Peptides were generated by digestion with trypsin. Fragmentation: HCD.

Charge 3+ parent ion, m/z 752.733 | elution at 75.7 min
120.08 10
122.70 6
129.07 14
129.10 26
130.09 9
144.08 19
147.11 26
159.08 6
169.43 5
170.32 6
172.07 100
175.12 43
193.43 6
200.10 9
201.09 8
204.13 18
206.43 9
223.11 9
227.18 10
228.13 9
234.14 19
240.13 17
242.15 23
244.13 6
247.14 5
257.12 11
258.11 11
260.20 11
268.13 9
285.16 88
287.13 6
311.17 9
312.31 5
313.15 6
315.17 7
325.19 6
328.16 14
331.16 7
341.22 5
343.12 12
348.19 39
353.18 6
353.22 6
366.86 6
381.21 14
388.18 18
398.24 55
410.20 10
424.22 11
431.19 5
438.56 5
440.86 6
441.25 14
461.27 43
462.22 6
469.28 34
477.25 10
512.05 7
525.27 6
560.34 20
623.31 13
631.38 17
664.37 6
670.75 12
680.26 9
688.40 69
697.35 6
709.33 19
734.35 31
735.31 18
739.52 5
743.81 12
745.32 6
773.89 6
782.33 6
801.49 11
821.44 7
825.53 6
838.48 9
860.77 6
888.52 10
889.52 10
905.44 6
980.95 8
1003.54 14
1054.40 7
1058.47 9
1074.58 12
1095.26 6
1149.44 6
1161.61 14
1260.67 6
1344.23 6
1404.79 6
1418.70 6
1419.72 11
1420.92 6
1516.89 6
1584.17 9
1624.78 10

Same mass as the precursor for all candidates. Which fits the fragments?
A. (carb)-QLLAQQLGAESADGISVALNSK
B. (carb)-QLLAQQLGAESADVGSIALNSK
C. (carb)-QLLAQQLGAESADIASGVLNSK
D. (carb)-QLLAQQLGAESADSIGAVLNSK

Candidate D.

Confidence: 99%
Labelled peaks: GA internal (129.07), y1-H2O (129.10), y1-NH3 (130.09), a1 (144.08), y1 (147.11), SA internal (159.08), b1 (172.07), AQ internal (200.10), AE internal (201.09), LL internal (227.18), LN internal (228.13), y2 (234.14), QL internal (242.15), QQ internal (257.12), GAE internal (258.11), b2-NH3 (268.13), b2 (285.16), LNS internal (315.17), AQQ internal (328.16), y3-NH3 (331.16), IGAV internal (341.22), y3 (348.19), b3-NH3 (381.21), b3 (398.24), LAQQ internal (441.25), y4 (461.27), b4 (469.28), y5 (560.34), y6 (631.38), y7 (688.40), y8 (801.49), b7 (838.48), y9 (888.52), y9 M+1 (889.52), y10 (1003.54), y11 (1074.58), y12 (1161.61), y15 (1418.70)